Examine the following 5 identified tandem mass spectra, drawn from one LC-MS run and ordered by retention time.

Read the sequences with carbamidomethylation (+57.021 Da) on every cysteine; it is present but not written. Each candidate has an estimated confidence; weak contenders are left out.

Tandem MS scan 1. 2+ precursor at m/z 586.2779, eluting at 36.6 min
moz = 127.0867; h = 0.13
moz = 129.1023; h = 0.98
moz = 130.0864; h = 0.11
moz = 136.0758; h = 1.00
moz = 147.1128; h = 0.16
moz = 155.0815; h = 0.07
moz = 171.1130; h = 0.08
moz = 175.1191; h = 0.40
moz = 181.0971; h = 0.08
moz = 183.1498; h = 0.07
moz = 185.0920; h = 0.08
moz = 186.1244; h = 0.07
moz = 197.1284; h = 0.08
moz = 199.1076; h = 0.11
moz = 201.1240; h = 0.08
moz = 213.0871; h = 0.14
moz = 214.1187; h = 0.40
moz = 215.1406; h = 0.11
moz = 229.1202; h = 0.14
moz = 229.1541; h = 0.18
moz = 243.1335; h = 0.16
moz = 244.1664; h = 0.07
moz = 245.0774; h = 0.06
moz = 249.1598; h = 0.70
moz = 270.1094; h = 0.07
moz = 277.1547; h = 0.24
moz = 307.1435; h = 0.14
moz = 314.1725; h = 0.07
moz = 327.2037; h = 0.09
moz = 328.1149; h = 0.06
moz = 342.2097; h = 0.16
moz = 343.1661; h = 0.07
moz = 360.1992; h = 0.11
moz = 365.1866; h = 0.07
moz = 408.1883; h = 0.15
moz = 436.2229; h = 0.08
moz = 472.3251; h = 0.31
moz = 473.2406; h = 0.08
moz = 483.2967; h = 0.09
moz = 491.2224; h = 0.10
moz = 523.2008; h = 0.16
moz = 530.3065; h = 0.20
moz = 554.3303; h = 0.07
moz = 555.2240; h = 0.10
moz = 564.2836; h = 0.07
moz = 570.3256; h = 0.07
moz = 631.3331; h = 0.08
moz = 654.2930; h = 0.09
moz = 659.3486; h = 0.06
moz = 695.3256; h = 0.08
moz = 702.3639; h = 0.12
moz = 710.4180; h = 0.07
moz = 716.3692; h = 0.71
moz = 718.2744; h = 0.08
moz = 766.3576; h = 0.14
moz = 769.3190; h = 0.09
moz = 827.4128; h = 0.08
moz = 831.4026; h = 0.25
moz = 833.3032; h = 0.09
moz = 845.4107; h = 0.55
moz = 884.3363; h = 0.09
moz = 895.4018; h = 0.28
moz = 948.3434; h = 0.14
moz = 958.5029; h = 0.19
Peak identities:
147.1128	y1 +K
365.1866	y3 +M(+15.99)A
436.2229	y4 +A
564.2836	y5 +Q
695.3256	y6 +M
766.3576	y7 +A
895.4018	y8 +E
277.1547	b2 +YL
129.1023	y1-18
130.0864	y1-17
201.1240	y2-17
702.3639	y7-64
831.4026	y8-64
249.1598	a2
314.1725	internal-LEA
136.0758	imm(Y)
Peptide: YLEAMQAM(+15.99)AK
Posterior probability: 99%
Other possibilities: none close
Measured neutral mass: 1170.541 Da

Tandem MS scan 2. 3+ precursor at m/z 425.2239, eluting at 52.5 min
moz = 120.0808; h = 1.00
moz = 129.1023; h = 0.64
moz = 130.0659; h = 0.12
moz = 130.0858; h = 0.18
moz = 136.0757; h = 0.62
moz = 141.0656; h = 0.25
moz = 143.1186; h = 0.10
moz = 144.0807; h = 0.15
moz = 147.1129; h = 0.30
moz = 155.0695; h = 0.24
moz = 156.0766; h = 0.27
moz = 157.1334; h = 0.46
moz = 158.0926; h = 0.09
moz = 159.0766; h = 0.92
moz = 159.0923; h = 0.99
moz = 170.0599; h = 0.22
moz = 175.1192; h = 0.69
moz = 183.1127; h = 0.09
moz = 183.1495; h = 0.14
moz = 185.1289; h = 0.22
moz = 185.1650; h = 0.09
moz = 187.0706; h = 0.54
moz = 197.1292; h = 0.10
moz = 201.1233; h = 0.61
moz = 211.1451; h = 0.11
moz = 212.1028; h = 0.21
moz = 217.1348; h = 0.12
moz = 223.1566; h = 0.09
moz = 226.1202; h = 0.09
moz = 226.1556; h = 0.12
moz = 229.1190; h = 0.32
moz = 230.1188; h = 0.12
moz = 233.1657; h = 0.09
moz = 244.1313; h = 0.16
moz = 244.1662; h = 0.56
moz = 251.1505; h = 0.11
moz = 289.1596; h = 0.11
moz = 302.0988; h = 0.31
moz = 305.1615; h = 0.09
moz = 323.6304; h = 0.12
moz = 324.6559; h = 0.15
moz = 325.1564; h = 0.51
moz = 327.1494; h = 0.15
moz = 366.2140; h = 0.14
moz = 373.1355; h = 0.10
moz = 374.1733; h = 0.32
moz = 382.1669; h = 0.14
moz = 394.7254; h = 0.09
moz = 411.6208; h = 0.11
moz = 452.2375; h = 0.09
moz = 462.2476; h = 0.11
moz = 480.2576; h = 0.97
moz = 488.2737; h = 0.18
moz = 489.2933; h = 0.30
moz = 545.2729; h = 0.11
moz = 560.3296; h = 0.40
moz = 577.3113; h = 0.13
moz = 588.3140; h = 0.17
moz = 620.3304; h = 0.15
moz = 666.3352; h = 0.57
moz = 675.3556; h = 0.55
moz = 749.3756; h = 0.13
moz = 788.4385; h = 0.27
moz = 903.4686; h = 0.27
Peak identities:
175.1192	y1 +R
489.2933	y3 +WK
560.3296	y4 +A
675.3556	y5 +D
788.4385	y6 +L
394.7254	y6(2+)
903.4686	y7 +D
452.2375	y7(2+)
545.2729	y9(2+) +DA
185.1289	b2 +LA
158.0926	y1-17
157.1334	a2
302.0988	internal-DAD
373.1355	internal-ADAD
159.0923	imm(W)
Peptide: LADADLDAWKR
Posterior probability: 99%
Other possibilities: none close
Measured neutral mass: 1272.650 Da

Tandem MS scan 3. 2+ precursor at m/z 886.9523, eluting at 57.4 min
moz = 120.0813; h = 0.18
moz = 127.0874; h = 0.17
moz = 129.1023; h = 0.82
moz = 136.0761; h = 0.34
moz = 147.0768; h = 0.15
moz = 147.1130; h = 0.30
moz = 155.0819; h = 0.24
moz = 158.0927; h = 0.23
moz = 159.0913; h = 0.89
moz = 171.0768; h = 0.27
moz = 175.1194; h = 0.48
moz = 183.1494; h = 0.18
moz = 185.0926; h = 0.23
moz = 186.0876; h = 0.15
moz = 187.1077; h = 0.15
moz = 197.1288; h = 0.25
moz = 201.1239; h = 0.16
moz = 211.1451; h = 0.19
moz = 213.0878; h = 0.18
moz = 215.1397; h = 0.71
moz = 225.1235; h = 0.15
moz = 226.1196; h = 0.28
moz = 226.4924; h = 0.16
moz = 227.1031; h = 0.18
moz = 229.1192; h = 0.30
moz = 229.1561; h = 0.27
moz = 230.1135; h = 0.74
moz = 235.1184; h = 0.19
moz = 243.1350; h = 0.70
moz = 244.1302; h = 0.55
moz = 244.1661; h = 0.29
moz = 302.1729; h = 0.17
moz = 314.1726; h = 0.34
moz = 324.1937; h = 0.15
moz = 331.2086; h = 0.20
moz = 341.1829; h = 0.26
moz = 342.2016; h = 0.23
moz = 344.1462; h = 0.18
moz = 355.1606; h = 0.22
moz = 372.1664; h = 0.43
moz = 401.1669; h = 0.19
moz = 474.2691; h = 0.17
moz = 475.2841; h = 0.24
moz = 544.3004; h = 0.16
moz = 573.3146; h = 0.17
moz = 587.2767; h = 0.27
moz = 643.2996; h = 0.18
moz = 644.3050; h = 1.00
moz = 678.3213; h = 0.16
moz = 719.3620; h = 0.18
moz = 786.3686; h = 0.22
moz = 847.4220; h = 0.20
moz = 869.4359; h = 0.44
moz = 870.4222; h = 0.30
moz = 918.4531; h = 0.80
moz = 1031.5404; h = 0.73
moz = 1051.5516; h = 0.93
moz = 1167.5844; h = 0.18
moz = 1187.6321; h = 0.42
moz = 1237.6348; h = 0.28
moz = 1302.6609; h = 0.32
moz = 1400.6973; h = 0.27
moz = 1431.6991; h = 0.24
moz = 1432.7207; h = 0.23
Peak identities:
147.1130	y1 +K
475.2841	y4 +TQV
719.3620	y6 +DE
847.4220	y7 +Q
918.4531	y8 +A
1031.5404	y9 +L
1187.6321	y11 +GV
1302.6609	y12 +D
1431.6991	y13 +E
243.1350	b2 +EI
342.2016	b3 +V
643.2996	b6 +EDG
129.1023	y1-18
229.1561	y2-17
225.1235	b2-18
324.1937	b3-18
215.1397	a2
344.1462	internal-VED
401.1669	internal-VEDG
Peptide: EIVEDGVLAQDETQVK
Posterior probability: 99%
Other possibilities: none close
Measured neutral mass: 1771.890 Da

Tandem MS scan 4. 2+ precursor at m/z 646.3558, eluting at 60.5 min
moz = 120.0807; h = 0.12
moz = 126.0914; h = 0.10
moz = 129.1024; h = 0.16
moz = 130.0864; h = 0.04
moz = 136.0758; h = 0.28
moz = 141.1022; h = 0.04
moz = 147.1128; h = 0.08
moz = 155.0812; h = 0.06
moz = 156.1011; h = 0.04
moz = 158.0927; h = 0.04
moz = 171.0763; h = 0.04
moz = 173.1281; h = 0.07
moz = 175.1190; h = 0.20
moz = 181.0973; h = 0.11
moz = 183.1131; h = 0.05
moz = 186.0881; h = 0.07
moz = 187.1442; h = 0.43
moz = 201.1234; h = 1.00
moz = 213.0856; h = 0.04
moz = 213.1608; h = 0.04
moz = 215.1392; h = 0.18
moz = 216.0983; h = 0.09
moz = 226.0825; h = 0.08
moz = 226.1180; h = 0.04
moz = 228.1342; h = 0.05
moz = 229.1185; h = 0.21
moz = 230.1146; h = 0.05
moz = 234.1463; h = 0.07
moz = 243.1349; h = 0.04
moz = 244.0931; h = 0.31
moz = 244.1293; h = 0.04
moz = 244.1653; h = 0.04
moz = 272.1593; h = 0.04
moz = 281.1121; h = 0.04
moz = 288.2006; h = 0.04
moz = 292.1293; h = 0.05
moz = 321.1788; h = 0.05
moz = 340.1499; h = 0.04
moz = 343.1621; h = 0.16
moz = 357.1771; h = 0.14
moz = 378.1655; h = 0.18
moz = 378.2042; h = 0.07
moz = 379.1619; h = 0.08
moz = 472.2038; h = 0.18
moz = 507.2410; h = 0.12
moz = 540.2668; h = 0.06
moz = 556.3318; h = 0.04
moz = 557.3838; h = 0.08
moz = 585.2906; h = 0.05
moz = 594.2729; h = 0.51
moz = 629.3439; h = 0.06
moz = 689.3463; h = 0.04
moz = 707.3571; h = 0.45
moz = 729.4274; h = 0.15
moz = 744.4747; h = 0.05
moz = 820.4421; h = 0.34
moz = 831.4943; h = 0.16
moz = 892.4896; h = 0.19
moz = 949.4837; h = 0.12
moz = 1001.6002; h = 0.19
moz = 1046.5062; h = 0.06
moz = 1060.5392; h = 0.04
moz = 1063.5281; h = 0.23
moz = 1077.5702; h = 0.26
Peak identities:
175.1190	y1 +R
288.2006	y2 +L
729.4274	y7
892.4896	y8 +Y
1077.5702	y10 +GQ
215.1392	b2 +TL
272.1593	b3 +G
158.0927	y1-17
1060.5392	y10-17
187.1442	a2
244.1653	a3
244.0931	internal-GDA
343.1621	internal-GDAV
136.0758	imm(Y)
Peptide: TLGQYGDAVVLR
Posterior probability: 99%
Other possibilities: none close
Measured neutral mass: 1290.697 Da

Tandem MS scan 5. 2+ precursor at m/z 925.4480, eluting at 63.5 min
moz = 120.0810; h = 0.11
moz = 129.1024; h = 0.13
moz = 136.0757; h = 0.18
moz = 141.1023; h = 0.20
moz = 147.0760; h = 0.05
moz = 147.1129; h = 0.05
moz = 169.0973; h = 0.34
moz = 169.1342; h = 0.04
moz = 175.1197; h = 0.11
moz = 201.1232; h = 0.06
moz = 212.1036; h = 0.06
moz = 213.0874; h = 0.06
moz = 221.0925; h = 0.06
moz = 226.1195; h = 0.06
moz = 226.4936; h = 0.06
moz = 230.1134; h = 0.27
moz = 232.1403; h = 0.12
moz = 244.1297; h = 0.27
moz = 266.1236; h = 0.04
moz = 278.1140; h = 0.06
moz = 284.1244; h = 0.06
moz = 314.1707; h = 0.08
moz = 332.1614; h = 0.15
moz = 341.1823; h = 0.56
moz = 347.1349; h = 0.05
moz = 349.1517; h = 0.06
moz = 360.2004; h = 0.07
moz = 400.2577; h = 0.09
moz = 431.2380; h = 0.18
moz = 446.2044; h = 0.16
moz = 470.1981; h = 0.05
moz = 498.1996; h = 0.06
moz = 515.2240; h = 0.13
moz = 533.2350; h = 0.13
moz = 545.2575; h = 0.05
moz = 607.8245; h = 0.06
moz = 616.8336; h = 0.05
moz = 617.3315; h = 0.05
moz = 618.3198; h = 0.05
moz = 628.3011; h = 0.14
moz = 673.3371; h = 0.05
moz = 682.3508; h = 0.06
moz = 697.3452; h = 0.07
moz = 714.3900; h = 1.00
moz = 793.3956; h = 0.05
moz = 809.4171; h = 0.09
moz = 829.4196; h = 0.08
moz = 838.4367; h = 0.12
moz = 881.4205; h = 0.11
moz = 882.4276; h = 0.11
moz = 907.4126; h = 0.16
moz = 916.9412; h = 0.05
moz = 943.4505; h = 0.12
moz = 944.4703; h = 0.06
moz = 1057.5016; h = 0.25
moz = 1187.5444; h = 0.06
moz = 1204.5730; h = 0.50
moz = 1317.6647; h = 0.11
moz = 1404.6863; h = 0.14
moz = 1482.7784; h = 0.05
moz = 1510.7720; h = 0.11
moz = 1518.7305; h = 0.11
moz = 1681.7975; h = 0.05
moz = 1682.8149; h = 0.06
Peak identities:
175.1197	y1 +R
232.1403	y2 +G
360.2004	y3 +Q
431.2380	y4 +A
617.3315	y6 +SV
714.3900	y7 +P
829.4196	y8 +D
943.4505	y9 +N
1057.5016	y10 +N
1204.5730	y11 +F
1317.6647	y12 +I
1404.6863	y13 +S
1518.7305	y14 +N
1681.7975	y15 +Y
169.0973	b2 +PA
332.1614	b3 +Y
446.2044	b4 +N
533.2350	b5 +S
793.3956	b7 +IF
1187.5444	y11-17
515.2240	b5-18
628.3011	b6-18
141.1023	a2
916.9412	precursor-17(2+)
201.1232	internal-SI
213.0874	internal-DP
278.1140	internal-YN
349.1517	internal-AYN
120.0810	imm(F)
136.0757	imm(Y)
1682.8149	y15 13C
Peptide: PAYNSIFNNDPSVAQGR
Posterior probability: 99%
Other possibilities: none close
Measured neutral mass: 1848.881 Da

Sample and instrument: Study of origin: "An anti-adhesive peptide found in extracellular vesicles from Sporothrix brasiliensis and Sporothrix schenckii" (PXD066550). Origin (species): Sporothrix sp. The digest was prepared with trypsin. Measured on Orbitrap Exploris 480 (HCD).